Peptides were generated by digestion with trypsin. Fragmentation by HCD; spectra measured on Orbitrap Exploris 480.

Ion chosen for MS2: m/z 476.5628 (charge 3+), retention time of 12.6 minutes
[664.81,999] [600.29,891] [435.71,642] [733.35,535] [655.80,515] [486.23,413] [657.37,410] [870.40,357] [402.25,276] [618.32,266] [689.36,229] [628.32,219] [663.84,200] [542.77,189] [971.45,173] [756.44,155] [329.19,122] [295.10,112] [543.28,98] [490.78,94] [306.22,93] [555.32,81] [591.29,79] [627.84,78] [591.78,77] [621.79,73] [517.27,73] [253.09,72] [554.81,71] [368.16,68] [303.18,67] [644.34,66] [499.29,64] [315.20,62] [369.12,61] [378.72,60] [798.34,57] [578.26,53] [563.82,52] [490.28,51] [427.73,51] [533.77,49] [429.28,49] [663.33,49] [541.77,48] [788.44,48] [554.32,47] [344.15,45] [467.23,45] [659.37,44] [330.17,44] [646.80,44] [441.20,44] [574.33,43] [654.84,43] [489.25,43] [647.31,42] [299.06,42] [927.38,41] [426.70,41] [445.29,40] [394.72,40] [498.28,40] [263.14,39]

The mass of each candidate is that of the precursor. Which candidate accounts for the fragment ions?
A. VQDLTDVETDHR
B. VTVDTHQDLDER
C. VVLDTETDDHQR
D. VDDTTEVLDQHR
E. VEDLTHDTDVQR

E, sequence VEDLTHDTDVQR. Matched ions (b and y): 1 for A, 2 for B, 2 for C, 1 for D and 13 for E.

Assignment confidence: 99%
Fragment assignments: 253.09 [internal-HD], 303.18 [y2], 344.15 [b3], 402.25 [y3], 426.70 [y7-18(2+)], 435.71 [y7(2+)], 467.23 [internal-DLTH], 486.23 [y8(2+)], 517.27 [y4], 533.77 [y9-18(2+)], 542.77 [y9(2+)], 591.29 [y10-18(2+)], 591.78 [y10-17(2+)], 600.29 [y10(2+)], 618.32 [y5], 655.80 [y11-18(2+)], 664.81 [y11(2+)], 733.35 [y6], 870.40 [y7], 971.45 [y8]